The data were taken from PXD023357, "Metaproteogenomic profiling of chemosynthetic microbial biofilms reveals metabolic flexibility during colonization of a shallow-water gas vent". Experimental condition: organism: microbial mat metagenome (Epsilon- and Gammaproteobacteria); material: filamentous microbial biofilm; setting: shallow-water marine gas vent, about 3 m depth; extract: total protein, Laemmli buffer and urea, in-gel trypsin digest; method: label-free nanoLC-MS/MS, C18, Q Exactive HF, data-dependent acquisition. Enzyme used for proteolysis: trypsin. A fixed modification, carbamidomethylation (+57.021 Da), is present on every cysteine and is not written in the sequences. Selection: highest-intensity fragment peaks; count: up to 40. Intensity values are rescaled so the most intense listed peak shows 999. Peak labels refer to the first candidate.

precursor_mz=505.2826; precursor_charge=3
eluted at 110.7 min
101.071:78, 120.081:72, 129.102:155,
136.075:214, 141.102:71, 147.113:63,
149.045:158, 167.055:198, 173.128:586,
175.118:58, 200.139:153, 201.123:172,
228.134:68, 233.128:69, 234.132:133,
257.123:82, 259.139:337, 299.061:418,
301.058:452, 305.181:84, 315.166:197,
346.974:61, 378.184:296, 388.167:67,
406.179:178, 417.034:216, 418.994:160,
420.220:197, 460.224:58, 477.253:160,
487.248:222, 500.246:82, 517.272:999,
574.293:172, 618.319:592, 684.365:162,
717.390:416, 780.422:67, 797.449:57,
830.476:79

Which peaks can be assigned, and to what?
175.118	y1 +R
420.220	y4 +ASS
517.272	y5 +P
259.139	y5^2
618.319	y6 +T
717.390	y7 +V
830.476	y8 +L
201.123	b2 +TV
315.166	b3 +N
684.365	b6 +IQQ
797.449	b7 +L
500.246	y5-NH3
780.422	b7-NH3
173.128	a2
200.139	internal NI-CO
228.134	internal NI
257.123	internal QQ
101.071	imm. Q

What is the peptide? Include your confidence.
TVNIQQLVTPASSR [99%]

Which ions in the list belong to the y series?
y1, y4, y5, y6, y7 and y8.

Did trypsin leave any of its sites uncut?
Missed sites: 0.